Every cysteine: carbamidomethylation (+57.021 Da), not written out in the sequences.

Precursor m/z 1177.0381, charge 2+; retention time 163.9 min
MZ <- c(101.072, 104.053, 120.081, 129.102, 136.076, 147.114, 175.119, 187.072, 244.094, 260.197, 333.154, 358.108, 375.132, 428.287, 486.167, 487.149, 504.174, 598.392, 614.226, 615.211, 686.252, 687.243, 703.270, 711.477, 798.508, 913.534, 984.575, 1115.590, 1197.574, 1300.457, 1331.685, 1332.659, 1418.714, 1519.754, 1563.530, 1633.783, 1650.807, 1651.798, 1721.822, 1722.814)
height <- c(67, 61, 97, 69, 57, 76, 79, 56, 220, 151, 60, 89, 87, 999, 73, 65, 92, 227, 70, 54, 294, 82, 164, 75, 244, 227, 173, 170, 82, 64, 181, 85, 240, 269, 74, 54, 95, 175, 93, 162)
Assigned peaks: y1 +K (147.114), y2 +L (260.197), y4 +PA (428.287), y6 +GL (598.392), y7 +L (711.477), y8 +S (798.508), y9 +N[Deamidated] (913.534), y10 +A (984.575), y13 +SEM (1331.685), y14 +S (1418.714), y15 +T (1519.754), y16 +M (1650.807), y17 +A (1721.822), b2 +QD (244.094), b3 +M (375.132), b4 +E (504.174), b6 +QA (703.270), y1-H2O (129.102), y16-NH3 (1633.783), b3-NH3 (358.108), b4-H2O (486.167), b4-NH3 (487.149), b5-H2O (614.226), b5-NH3 (615.211), b6-NH3 (686.252), a1 (101.072), int AN[Deamidated] (187.072), M immonium (104.053), y16 iso1 (1651.798), y17 iso1 (1722.814)
Sequence: QDMEQAMTSSEMAN[Deamidated]SLGLPALK (confidence 0.99)
PTMs: deamidation on N14
Chemical formula: C96H161N25O37S3
Calculated monoisotopic mass: 2352.0647 Da
Backbone bonds with an ion: 16 of 21
Protein: ADP-ribosylation factor-like protein 1 (ARL1, P40616)
Location: 128-149
Measured neutral mass: 2352.062 Da
Residues whose order the peaks leave open: Q1-D2, S10-M12, G17-L18, P19-A20

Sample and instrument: Sample source (organism): Homo sapiens. Experimental condition: material: cell line. Enzyme used for proteolysis: trypsin. Which fragmentation method? HCD.